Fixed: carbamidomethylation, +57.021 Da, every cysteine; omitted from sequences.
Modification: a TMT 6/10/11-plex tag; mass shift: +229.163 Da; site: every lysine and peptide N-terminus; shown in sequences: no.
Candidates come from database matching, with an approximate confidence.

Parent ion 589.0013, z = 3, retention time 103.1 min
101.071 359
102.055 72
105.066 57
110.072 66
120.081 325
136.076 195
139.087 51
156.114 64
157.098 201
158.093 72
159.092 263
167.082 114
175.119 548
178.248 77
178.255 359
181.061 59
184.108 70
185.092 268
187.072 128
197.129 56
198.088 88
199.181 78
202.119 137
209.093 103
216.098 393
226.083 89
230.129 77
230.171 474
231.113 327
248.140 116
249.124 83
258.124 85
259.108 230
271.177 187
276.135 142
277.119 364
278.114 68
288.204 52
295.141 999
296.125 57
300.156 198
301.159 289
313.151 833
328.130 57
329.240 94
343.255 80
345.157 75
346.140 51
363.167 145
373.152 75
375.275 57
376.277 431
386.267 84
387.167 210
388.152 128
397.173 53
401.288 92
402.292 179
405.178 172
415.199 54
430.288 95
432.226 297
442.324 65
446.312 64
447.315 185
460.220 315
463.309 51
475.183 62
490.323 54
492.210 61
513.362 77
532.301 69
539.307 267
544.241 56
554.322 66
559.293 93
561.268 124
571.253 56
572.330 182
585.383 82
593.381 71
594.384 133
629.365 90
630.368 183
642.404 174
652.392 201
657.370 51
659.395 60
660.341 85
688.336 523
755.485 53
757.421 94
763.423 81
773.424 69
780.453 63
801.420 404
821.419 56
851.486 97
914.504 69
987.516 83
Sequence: EAEELIAQIM[Dioxidation]K [weak, 40%]
Identified fragments: [(101.071, "Imm-Q"), (102.055, "Imm-E"), (230.171, "tag ion"), (376.277, "y1"), (539.307, "y2"), (559.293, "b3"), (652.392, "y3"), (660.341, "a4"), (688.336, "b4"), (763.423, "y4-17"), (773.424, "a5"), (780.453, "y4"), (801.420, "b5"), (851.486, "y5"), (914.504, "b6")]

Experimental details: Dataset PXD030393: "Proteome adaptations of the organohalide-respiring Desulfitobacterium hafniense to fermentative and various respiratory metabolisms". The sample comes from Desulfitobacterium hafniense DCB-2. Conditions of this sample: strain: DCB-2; material: cells; extract: OFF-Gel peptide fraction; fraction: 01. The protease used was trypsin. Spectra were acquired by HCD fragmentation; the instrument was Orbitrap Fusion Lumos.